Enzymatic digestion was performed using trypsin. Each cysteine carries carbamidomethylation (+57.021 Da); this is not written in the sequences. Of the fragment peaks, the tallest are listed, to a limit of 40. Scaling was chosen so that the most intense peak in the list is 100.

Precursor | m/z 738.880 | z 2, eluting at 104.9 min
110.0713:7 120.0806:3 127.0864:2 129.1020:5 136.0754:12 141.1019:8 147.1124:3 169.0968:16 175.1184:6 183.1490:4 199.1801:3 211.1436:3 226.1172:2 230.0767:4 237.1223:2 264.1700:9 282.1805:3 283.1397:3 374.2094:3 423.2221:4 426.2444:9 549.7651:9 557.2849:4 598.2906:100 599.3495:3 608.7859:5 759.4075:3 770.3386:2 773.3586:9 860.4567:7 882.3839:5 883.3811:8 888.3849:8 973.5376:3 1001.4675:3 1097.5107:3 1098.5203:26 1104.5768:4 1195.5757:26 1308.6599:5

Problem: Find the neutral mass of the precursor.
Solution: Take the m/z, subtract 1.00728, multiply what remains by 2, and you get 1475.745 Da.

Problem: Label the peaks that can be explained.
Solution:
175.1184: y1
426.2444: y4
557.2849: y5
773.3586: y7
888.3849: y8
1001.4675: y9
1098.5203: y10
549.7651: y10²⁺
1195.5757: y11
598.2906: y11²⁺
1308.6599: y12
169.0968: b2
282.1805: b3
264.1700: b3-H2O
141.1019: a2
183.1490: internal PL-CO
211.1436: internal PL
423.2221: internal PPID

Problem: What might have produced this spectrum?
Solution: APLPPIDSEMPPGR - 0.99

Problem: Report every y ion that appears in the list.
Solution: y1, y4, y5, y7, y8, y9, y10, y11 and y12.